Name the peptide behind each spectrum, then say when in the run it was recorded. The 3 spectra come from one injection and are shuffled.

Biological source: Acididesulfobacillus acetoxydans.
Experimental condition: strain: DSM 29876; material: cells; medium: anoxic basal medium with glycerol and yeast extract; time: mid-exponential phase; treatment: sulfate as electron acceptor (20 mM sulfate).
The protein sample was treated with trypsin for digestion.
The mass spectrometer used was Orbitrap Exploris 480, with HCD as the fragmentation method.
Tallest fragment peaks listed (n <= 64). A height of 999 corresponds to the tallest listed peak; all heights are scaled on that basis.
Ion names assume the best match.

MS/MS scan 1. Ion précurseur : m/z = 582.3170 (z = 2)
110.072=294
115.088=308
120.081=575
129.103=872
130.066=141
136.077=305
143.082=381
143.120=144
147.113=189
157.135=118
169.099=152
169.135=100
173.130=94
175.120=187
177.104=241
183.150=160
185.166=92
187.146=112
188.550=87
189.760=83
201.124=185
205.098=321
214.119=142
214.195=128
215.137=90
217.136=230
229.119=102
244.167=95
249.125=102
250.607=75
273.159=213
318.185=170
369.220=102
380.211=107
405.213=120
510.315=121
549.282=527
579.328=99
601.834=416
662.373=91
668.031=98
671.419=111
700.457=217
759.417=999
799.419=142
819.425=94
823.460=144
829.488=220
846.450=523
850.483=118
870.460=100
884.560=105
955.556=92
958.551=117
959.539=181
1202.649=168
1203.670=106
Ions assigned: 759.417: y7 | 120.081: immonium F | 549.282: y5 | 846.450: y8 | 205.098: b2 | 136.077: immonium Y | 177.104: a2 | 175.120: y1 | 959.539: y9 | 318.185: b3 | 405.213: b4 | 380.211: y7^2 | 662.373: y6
Proposed peptide: GFLSPLPGYGR
Est. probability: 99%
Next best: none in contention
Retention time: 29.7 min

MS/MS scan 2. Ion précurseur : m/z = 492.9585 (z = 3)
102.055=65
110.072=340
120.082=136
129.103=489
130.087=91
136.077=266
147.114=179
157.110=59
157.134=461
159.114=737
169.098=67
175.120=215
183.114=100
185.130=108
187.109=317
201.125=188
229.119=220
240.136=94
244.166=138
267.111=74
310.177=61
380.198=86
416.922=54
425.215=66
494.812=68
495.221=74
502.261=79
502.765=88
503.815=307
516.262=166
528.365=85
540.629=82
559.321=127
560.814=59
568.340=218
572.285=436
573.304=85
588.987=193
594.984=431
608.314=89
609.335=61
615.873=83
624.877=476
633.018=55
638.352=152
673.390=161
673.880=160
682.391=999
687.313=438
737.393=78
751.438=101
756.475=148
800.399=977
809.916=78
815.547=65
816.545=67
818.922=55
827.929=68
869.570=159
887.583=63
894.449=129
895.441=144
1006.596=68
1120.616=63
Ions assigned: 682.391: y11^2 | 129.103: y1-H2O | 624.877: y10^2 | 110.072: immonium H | 503.815: y8^2 | 229.119: b2 | 568.340: y9^2 | 201.125: a2 | 147.114: y1 | 673.390: y11-H2O^2 | 673.880: y11-NH3^2 | 869.570: y7 | 756.475: y6 | 244.166: y2 | 130.087: y1-NH3 | 608.314: b5 | 528.365: y4 | 615.873: y10-H2O^2 | 495.221: internal DIEH | 494.812: y8-H2O^2 | 102.055: immonium E | 416.922: y10^3
Proposed peptide: LDIEHLLDRKPK
Est. probability: 99%
Next best: none in contention
Retention time: 26.8 min

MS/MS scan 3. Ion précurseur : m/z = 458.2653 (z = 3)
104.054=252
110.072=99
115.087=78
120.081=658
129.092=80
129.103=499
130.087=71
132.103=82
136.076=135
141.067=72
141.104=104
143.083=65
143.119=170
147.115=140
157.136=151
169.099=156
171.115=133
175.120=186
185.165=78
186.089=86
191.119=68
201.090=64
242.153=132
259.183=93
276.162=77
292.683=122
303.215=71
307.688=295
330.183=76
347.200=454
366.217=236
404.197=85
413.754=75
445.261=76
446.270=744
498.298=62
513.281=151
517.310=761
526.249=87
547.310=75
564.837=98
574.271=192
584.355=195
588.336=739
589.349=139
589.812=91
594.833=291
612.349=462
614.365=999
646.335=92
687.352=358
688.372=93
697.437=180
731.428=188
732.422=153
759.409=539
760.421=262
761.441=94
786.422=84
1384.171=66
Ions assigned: 614.365: y6 | 517.310: y5 | 446.270: y4 | 120.081: immonium F | 759.409: b7 | 612.349: b6 | 347.200: y3 | 307.688: y6^2 | 594.833: y11^2 | 584.355: a6 | 731.428: a7 | 175.120: y1 | 143.119: internal IG-CO | 169.099: internal PA | 157.136: a2 | 513.281: b5 | 171.115: internal IG | 242.153: b3 | 141.104: internal PA-CO | 761.441: y7 | 276.162: y2 | 330.183: y3-NH3 | 191.119: b4-NH3^2
Proposed peptide: AIGRDVFPAVATR
Est. probability: 99%
Next best: none in contention
Retention time: 20.2 min